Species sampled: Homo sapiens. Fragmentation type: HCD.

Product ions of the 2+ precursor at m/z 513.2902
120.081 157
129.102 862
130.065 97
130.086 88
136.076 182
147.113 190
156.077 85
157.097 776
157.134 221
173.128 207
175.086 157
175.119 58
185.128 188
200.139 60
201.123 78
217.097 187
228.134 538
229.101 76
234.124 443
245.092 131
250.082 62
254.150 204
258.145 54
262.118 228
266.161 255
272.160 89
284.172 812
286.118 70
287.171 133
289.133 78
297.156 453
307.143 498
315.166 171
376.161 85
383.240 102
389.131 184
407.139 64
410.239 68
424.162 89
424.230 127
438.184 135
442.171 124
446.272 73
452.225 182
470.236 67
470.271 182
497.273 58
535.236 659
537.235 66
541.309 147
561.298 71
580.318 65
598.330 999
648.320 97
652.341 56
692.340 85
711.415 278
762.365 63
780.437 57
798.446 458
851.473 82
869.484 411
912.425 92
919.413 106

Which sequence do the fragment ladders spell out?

Precursor record: m/z 513.2902 | charge 2+ | neutral mass 1024.566 Da.

Reading from the C-terminal end, the y series starts at water plus a proton (19.018):
y1 147.113: +128.095 = K
y2 284.172: +137.059 = H
y3 383.240: +99.068 = V
y4 470.271: +87.031 = S
y5 541.309: +71.038 = A
y6 598.330: +57.021 = G
y7 711.415: +113.085 = L/I
y8 798.446: +87.031 = S
y9 869.484: +71.038 = A
Delta (MH+ - last y): 156.09 = tentatively R, or G + V, order unknown

The b series is read from the N-terminus and starts from a proton (1.007):
b 157.097: +156.090 = tentatively R, or G + V, order unknown
b 228.134: +71.037 = A
b 315.166: +87.032 = S

Together the steps give {156.090}ASLGASVHK, with each open stretch written as its mass. Leu and Ile weigh the same, so both are written L.

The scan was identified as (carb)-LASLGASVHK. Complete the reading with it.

The gap of 156.090 is (carb)-L, calculated 156.090.
The whole peptide comes to 1024.567 Da, against 1024.566 measured.

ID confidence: 0.99
Marked peaks:
mz,ion
598.330,y6
129.102,a1
284.172,y2
157.097,b1
228.134,b2
798.446,y8
297.156,b3-H2O
869.484,y9
711.415,y7
266.161,y2-H2O
173.128,int SL-CO
254.150,int ASL-H2O
147.113,y1
470.271,y4
315.166,b3
541.309,y5
287.171,a3
383.240,y3
272.160,int ASL
130.086,y1-NH3
851.473,y9-H2O
201.123,int SL
410.239,b4-H2O
580.318,y6-H2O
200.139,a2
780.437,y8-H2O
258.145,int SLG